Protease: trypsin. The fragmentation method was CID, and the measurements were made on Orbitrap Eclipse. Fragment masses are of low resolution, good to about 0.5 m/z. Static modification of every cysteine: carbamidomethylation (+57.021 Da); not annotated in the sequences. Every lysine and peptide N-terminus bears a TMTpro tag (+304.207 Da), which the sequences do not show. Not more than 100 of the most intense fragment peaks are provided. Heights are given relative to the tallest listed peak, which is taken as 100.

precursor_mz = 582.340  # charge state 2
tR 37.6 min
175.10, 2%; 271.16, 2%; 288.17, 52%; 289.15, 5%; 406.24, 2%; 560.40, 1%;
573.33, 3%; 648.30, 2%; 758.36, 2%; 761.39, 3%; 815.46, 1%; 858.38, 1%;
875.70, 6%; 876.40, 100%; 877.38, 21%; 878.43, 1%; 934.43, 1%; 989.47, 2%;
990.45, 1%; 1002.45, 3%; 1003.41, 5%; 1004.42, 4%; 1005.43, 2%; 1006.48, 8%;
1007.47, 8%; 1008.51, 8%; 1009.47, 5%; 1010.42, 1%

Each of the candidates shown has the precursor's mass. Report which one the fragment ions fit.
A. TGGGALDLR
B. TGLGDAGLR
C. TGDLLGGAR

Answer: A
How many b and y ions does each candidate match? 8 for A, 6 for B and 4 for C.

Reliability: secure, 99%
Explained peaks:
y1 175.10
y2 288.17
y8 758.36
b1 406.24
b5 648.30
b6 761.39
b7 876.40
b8 989.47
y2-NH3 271.16
b7-H2O 858.38
parent-H2O 2+ 573.33
b7 isotope 877.38
b8 isotope 990.45